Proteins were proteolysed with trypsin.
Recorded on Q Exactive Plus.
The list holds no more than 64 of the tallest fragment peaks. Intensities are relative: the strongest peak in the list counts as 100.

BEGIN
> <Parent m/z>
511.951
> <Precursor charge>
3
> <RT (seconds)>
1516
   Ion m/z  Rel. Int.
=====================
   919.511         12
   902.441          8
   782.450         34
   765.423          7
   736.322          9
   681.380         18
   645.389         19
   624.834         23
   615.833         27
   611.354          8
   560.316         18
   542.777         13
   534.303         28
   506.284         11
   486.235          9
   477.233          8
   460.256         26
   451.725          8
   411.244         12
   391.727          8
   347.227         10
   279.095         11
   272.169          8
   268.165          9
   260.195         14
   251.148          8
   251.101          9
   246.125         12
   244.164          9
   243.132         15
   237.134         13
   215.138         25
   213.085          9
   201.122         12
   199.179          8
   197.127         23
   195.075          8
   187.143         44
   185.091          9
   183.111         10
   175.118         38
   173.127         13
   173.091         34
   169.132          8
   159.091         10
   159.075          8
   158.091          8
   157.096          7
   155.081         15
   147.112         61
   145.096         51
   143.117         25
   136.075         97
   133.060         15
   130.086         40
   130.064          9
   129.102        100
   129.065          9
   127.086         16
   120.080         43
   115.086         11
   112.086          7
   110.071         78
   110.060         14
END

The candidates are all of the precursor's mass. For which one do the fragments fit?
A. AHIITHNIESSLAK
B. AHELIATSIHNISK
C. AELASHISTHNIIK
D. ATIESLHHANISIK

Select D (ATIESLHHANISIK).

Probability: 99%
Explained peaks: 110.071 (immonium H) | 129.102 (y1-H2O) | 130.086 (y1-NH3) | 145.096 (a2) | 147.112 (y1) | 155.081 (b2-H2O) | 173.091 (b2) | 173.127 (int SL-CO) | 183.111 (int SL-H2O) | 187.143 (int TI-CO) | 197.127 (int TI-H2O) | 201.122 (int SL) | 215.138 (int TI) | 243.132 (int IE) | 251.148 (int LH) | 260.195 (y2) | 268.165 (b3-H2O) | 347.227 (y3) | 391.727 (y7 2+) | 460.256 (y8 2+) | 560.316 (y10 2+) | 615.833 (y11-H2O 2+) | 624.834 (y11 2+) | 645.389 (y6) | 681.380 (y12 2+) | 765.423 (y7-NH3) | 782.450 (y7) | 919.511 (y8)